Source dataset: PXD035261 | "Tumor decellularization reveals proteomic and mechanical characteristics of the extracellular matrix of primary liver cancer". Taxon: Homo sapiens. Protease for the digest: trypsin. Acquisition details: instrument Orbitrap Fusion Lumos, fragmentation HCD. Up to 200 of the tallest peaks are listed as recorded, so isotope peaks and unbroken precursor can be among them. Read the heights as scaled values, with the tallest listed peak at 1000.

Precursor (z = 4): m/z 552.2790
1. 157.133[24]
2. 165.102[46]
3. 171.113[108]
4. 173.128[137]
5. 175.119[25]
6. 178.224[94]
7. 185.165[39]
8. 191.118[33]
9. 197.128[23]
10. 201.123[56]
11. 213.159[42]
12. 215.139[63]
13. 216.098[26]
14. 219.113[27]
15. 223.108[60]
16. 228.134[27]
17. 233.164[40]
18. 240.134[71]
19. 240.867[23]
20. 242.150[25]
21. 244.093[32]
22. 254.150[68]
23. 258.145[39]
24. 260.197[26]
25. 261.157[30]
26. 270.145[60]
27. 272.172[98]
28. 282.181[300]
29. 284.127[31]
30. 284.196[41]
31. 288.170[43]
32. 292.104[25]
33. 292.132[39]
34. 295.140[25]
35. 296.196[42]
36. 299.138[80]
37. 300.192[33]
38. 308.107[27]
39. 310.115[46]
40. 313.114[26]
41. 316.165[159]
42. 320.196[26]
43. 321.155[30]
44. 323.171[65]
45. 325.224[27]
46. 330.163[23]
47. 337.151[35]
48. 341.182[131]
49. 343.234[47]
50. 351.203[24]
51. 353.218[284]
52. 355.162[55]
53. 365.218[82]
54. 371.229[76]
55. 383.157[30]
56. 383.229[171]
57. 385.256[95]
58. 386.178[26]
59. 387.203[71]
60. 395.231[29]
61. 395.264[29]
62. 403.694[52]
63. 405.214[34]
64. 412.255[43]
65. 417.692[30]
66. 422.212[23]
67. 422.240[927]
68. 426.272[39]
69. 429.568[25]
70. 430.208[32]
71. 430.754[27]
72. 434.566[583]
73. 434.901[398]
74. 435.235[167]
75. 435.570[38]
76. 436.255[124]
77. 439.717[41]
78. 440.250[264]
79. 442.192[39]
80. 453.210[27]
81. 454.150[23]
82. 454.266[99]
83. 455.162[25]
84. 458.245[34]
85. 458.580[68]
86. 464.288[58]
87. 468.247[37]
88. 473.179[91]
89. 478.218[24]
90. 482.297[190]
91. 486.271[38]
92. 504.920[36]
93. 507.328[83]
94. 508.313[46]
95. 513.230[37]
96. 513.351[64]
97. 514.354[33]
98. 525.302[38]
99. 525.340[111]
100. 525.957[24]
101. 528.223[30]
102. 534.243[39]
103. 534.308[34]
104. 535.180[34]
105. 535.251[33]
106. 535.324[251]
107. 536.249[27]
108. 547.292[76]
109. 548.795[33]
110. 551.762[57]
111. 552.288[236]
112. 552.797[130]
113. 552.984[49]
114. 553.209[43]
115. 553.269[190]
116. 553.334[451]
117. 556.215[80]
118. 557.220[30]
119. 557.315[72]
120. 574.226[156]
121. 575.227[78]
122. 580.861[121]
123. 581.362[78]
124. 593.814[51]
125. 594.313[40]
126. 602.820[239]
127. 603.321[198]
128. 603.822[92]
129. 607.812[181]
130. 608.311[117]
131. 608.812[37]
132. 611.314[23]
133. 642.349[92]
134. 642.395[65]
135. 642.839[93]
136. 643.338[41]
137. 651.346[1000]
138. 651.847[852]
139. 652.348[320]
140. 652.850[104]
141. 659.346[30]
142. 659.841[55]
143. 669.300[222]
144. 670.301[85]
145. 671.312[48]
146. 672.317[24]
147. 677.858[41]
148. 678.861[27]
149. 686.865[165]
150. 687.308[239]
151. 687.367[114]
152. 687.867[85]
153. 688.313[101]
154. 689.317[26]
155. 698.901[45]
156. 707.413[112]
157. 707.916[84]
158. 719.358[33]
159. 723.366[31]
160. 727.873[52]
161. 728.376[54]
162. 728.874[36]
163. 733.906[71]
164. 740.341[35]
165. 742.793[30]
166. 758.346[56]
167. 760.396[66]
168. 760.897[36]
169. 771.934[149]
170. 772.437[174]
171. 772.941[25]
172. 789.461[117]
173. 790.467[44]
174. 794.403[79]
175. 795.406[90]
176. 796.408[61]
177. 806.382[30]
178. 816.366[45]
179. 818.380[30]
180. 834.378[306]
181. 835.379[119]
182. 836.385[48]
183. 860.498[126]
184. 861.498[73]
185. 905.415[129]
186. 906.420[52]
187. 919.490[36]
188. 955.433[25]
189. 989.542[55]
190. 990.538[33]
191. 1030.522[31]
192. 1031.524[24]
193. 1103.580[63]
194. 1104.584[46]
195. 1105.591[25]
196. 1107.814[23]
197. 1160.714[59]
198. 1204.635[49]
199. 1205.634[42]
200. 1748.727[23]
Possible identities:
  DGH(ox)FTLFAPTNEAFEKLPR, probability 0.55
Precursor neutral mass: 2205.087 Da
Peaks accounted for:
651.35,y11++
422.24,y7-NH3++
651.85,y11++ iso1
434.57,y11+++
434.90,y11+++ iso1
652.35,y11++ iso2
834.38,b7+
353.22,internal-EKL-H2O
602.82,y10++
687.31,b6+
669.30,b6-H2O+
603.32,y10++ iso1
772.44,y6-NH3+
435.24,y11+++ iso2
686.87,y12++
316.17,internal-FAP
574.23,b5+
905.42,b8+
860.50,y7+
835.38,b7+ iso1
789.46,y6+
687.37,y12++ iso1
652.85,y11++ iso3
688.31,b6+ iso1
272.17,y2+
385.26,y3+
642.84,y11-NH3++
603.82,y10++ iso2
473.18,b4+
687.87,y12++ iso2
670.30,b6-H2O+ iso1
556.22,b5-H2O+
575.23,b5+ iso1
371.23,internal-EKL
861.50,y7+ iso1
387.20,internal-FEK-H2O
240.13,internal-EK-H2O
760.40,y13++
642.40,y5+
513.35,y4+
215.14,internal-TL
1103.58,y9+
270.15,internal-APT
989.54,y8+
906.42,b8+ iso1
593.81,y10-H2O++
1204.64,y10+
836.39,b7+ iso2
1104.58,y9+ iso1
816.37,b7-H2O+
790.47,y6+ iso1
1205.63,y10+ iso1
643.34,y11-NH3++ iso1
677.86,y12-H2O++
594.31,y10-H2O++ iso1
233.16,internal-LF-CO
258.15,internal-EK
442.19,internal-PTNE
435.57,y11+++ iso3
486.27,y8-H2O++
513.23,internal-PTNEA
760.90,y13++ iso1
405.21,internal-FEK
458.25,y12+++
191.12,internal-FA-CO
514.35,y4+ iso1
990.54,y8+ iso1
244.09,internal-NE
261.16,internal-LF
806.38,a7+
557.22,b5-H2O+ iso1
417.69,b7++
395.23,y6++
219.11,internal-FA
430.75,y7++
453.21,b8++
216.10,internal-TN
689.32,b6+ iso2
1105.59,y9+ iso2
175.12,y1+
197.13,internal-TL-H2O